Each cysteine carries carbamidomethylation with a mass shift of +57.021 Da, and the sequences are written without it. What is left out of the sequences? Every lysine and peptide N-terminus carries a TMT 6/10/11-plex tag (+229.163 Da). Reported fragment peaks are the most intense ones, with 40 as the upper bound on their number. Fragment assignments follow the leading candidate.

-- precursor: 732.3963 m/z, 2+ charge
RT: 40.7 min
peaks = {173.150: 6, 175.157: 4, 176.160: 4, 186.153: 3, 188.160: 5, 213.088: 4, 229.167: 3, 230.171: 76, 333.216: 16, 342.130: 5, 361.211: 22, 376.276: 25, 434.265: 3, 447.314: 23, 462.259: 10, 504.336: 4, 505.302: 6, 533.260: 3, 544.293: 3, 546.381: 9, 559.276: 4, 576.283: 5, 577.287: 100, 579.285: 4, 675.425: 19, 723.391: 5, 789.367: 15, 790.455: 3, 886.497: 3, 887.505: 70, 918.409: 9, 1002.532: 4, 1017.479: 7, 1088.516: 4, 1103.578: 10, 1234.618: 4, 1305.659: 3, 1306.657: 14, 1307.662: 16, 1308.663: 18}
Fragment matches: 213.088 (DP internal) | 230.171 (intact tag) | 333.216 (a1) | 342.130 (PDE internal) | 361.211 (b1) | 376.276 (y1) | 434.265 (a2) | 447.314 (y2) | 462.259 (b2) | 546.381 (y3) | 559.276 (b3-18) | 577.287 (b3) | 675.425 (y4) | 723.391 (p-18^2+) | 789.367 (b5) | 790.455 (y5) | 887.505 (y6) | 918.409 (b6) | 1002.532 (y7) | 1017.479 (b7) | 1088.516 (b8) | 1103.578 (y8)
Match: MTDPDEVAK - 99%
Modified residues: only the fixed ones | Chemical formula: C57[13C]8H108N12[15N]2O21S | Explained intensity: 80% | Cleavages seen: 8 of 8 | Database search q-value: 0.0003 | From protein: Fli-1 proto-oncogene, ETS transcription factor-related sequence (fli1rs, A0A669BV07) | Residues: 350-358 | Taxon: Oreochromis niloticus | Precursor neutral mass: 1462.778 Da | Order not shown by the fragments: none

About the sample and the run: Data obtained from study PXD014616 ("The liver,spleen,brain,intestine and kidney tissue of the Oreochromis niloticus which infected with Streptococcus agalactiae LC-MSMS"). Sample from Oreochromis niloticus niloticus. The sample: fraction: 5. Proteins were cut into peptides with trypsin. The measurements used Q Exactive as the mass spectrometer and HCD for fragmentation.